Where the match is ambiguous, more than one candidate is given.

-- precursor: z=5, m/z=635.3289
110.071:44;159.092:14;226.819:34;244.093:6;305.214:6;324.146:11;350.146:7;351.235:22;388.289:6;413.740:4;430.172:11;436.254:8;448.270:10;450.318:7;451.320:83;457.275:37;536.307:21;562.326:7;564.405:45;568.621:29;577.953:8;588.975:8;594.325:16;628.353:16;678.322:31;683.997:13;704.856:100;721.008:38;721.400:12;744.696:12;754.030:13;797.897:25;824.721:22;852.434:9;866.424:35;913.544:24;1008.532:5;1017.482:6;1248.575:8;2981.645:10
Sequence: [+304.2071]-MTGVTVDREDWHWDQVPDHLK[+304.2071] (confident)
Modified residues: a TMTpro tag on the N-terminus and a TMTpro tag on K21 | Molecular formula: C129[13C]14H216N34[15N]4O41S | Backbone bonds with an ion: 13 of 20 | Observed mass: 3171.608 Da | Order not shown by the fragments: T2-G3, V4-D7, R8-D10, P17-D18
Identified fragments:
110.071:44 (imm. H);159.092:14 (imm. W);226.819:34 (unknown);244.093:6 (int DQ);305.214:6 (intact tag);324.146:11 (int WH);350.146:7 (int PDH);351.235:22 (y3++);388.289:6 (unknown);413.740:4 (unknown);430.172:11 (int WDQ);436.254:8 (b1);448.270:10 (y5-H2O++);450.318:7 (unknown);451.320:83 (y1);457.275:37 (y5++);536.307:21 (unknown);562.326:7 (y7-NH3++);564.405:45 (y2);568.621:29 (unknown);577.953:8 (b12+++);588.975:8 (y11+++);594.325:16 (b3);628.353:16 (y8++);678.322:31 (b14+++);683.997:13 (unknown);704.856:100 (b10++);721.008:38 (b15+++);721.400:12 (unknown);744.696:12 (unknown);754.030:13 (b16+++);797.897:25 (b11++);824.721:22 (b18+++);852.434:9 (unknown);866.424:35 (b12++);913.544:24 (y5);1008.532:5 (b7);1017.482:6 (unknown);1248.575:8 (unknown);2981.645:10 (unknown)

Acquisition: Cleaved with trypsin. For these measurements the instrument was Orbitrap Fusion Lumos.